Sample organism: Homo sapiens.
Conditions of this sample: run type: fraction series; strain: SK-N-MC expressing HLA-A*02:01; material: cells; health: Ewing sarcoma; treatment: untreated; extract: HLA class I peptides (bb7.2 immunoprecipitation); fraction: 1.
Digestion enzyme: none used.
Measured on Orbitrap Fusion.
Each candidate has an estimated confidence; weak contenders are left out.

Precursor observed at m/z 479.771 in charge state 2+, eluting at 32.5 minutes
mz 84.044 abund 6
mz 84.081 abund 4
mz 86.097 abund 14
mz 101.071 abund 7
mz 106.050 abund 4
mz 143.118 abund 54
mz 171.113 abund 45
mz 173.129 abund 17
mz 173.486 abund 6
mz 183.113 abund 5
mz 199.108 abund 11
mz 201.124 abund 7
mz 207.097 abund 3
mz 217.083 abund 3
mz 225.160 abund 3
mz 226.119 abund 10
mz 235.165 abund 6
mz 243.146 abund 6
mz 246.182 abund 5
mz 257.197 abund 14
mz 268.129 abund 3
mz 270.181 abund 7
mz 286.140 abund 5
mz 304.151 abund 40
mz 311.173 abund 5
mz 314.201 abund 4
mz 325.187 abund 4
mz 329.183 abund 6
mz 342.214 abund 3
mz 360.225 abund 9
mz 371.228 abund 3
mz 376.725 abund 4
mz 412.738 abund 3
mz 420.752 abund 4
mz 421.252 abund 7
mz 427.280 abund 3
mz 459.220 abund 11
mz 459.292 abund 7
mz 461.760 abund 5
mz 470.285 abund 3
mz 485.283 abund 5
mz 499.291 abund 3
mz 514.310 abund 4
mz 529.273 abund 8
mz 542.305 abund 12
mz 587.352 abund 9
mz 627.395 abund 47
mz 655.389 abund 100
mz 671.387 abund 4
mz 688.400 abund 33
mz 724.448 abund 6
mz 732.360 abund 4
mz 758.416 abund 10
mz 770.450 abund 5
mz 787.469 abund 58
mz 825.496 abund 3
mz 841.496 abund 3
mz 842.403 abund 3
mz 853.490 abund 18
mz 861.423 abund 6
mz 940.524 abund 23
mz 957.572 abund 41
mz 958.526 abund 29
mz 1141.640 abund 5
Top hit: SLQRGIPTS (99%)
PTMs: none | Explained intensity: 41% | Backbone bonds with an ion: 7 of 8 | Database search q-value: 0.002 | Species: Homo sapiens | Precursor neutral mass: 957.527 Da | Order not fixed by the main ion series: S1-L2
Interpreted peaks: 655.389 [b6]; 627.395 [a6]; 304.151 [y3]; 853.490 [b8]; 173.129 [a2]; 86.097 [immonium L/I]; 542.305 [b5]; 758.416 [y7]; 201.124 [b2]; 101.071 [immonium Q]; 243.146 [b4^2]; 84.044 [immonium Q-17]; 329.183 [b3]; 183.113 [b2-18]; 485.283 [b4]; 311.173 [b3-18]; 286.140 [y3-18]; 106.050 [y1]; 514.310 [a5]; 376.725 [b7^2]; 207.097 [y2]; 825.496 [a8]
Likely interfering peptide: AVVTQVNKV (2+), giving 171.113 [b2]; 246.182 [y2]; 270.181 [b3]; 360.225 [y3]; 371.228 [b4]; 459.292 [y4]; 499.291 [b5]; 587.352 [y5]; 688.400 [y6]; 787.469 [y7]